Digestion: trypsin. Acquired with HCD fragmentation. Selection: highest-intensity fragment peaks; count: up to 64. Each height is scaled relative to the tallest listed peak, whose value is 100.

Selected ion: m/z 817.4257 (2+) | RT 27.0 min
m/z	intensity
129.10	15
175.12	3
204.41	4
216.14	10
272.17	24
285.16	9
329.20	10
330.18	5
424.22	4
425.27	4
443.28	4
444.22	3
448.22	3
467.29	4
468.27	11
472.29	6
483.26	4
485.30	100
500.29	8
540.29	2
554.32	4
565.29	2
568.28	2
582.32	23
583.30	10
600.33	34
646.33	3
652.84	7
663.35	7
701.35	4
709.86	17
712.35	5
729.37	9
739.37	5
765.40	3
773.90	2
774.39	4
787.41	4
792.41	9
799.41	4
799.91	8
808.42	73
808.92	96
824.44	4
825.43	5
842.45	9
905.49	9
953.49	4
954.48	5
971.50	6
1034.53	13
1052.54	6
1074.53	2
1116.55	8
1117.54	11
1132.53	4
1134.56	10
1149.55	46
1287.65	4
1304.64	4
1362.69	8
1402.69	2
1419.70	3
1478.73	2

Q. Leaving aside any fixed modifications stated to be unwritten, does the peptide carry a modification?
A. Yes, record deamidation on N10.

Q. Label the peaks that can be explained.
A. y1 = 175.12 | b2 = 216.14 | y2 = 272.17 | internal NGL = 285.16 | b3 = 330.18 | internal NGLY = 448.22 | y4-H2O = 467.29 | y4-NH3 = 468.27 | a5 = 472.29 | b5-NH3 = 483.26 | y4 = 485.30 | b5 = 500.29 | y5-NH3 = 583.30 | y5 = 600.33 | b6-NH3 = 646.33 | y11++ = 652.84 | b6 = 663.35 | y12-NH3++ = 701.35 | y12++ = 709.86 | y6-NH3 = 712.35 | y6 = 729.37 | y13-NH3++ = 765.40 | y13++ = 773.90 | b7-H2O = 774.39 | b7 = 792.41 | precursor-H2O++ = 808.42 | precursor-NH3++ = 808.92 | y7-H2O = 824.44 | y7-NH3 = 825.43 | y7 = 842.45 | b8 = 905.49 | y8-H2O = 953.49 | y8-NH3 = 954.48 | y8 = 971.50 | b9 = 1034.53 | y9-H2O = 1116.55 | y9-NH3 = 1117.54 | b10-NH3 = 1132.53 | y9 = 1134.56 | b10 = 1149.55 | y11-NH3 = 1287.65 | b12 = 1362.69

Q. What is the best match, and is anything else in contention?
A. SKNGLYEIEN[Deamidated]GRPR - confident, 99%